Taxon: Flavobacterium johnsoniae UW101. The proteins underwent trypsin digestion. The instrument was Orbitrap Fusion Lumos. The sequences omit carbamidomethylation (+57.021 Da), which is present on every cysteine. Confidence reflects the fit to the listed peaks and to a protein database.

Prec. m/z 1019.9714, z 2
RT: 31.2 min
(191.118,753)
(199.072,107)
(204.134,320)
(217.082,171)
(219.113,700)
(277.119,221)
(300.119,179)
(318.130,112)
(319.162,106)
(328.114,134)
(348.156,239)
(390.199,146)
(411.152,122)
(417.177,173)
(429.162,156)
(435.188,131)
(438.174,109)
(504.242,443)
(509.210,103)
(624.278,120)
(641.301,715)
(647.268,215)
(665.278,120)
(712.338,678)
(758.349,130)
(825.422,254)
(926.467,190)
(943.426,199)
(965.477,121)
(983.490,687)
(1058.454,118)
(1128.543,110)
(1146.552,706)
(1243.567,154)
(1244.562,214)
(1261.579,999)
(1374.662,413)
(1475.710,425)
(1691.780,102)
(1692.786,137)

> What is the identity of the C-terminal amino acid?
K, lysine.

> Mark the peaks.
y2 = 204.134 | y3 = 319.162 | y4 = 390.199 | y5 = 504.242 | y6 = 641.301 | y7 = 712.338 | y8 = 825.422 | y9 = 926.467 | y10 = 983.490 | y11 = 1146.552 | y12 = 1261.579 | y13 = 1374.662 | y14 = 1475.710 | y16 = 1691.780 | b2 = 219.113 | b3 = 348.156 | b4 = 435.188 | b6 = 665.278 | y6-NH3 = 624.278 | y10-H2O = 965.477 | y11-H2O = 1128.543 | y12-H2O = 1243.567 | y12-NH3 = 1244.562 | b4-H2O = 417.177 | b6-H2O = 647.268 | a2 = 191.118 | ES-H2O internal = 199.072 | ES internal = 217.082 | FE internal = 277.119 | SET-H2O internal = 300.119 | SET internal = 318.130 | HNAD internal = 438.174 | y16 isotope = 1692.786

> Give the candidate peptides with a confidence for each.
AFESETIDYGTIAHNADGK (99%)

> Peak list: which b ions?
b2, b3, b4 and b6.

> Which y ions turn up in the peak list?
y2, y3, y4, y5, y6, y7, y8, y9, y10, y11, y12, y13, y14 and y16.

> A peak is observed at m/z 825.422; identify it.
Ion: y8. m/z: 825.422. Corresponds to the last 8 residues (IAHNADGK), charge 1+.